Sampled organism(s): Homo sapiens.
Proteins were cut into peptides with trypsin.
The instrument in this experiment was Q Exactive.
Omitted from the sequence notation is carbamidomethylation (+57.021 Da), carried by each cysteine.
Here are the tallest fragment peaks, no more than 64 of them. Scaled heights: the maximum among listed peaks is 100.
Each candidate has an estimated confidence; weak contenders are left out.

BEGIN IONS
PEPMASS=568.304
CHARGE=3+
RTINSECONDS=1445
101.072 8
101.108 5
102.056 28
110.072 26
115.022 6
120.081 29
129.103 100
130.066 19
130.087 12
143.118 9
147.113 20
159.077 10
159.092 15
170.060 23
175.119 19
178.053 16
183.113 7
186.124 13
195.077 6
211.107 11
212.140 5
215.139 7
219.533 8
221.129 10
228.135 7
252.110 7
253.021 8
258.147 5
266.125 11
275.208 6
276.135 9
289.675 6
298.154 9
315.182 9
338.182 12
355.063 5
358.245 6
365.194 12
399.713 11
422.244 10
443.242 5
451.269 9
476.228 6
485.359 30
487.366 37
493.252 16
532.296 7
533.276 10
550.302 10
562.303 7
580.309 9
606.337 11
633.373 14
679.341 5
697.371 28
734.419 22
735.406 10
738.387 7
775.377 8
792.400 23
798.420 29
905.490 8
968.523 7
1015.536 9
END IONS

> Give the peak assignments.
* 147.113 = y1
* 275.208 = y2
* 422.244 = y3
* 550.302 = y4
* 697.371 = y5
* 798.420 = y6
* 399.713 = y6++
* 968.523 = y8
* 738.387 = y12++
* 228.135 = b2
* 365.194 = b3
* 493.252 = b4
* 606.337 = b5
* 792.400 = b7
* 905.490 = b8
* 129.103 = y1-H2O
* 130.087 = y1-NH3
* 358.245 = y3-CH4SO
* 532.296 = y4-H2O
* 533.276 = y4-NH3
* 633.373 = y5-CH4SO
* 734.419 = y6-CH4SO
* 211.107 = b2-NH3
* 476.228 = b4-NH3
* 775.377 = b7-NH3
* 562.303 = precursor-H2O+++
* 101.072 = imm. Q
* 101.108 = imm. K
* 102.056 = imm. E
* 110.072 = imm. H
* 120.081 = imm. F

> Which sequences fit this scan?
LNHQLEGLTFQM[Oxidation]KK
Probability correct: 0.99

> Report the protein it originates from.
Apolipoprotein A-IV (APOA4, P06727), residues 234 to 247.

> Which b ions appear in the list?
b2, b3, b4, b5, b7 and b8.

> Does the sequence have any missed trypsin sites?
Missed cleavage count: 1; located after K13.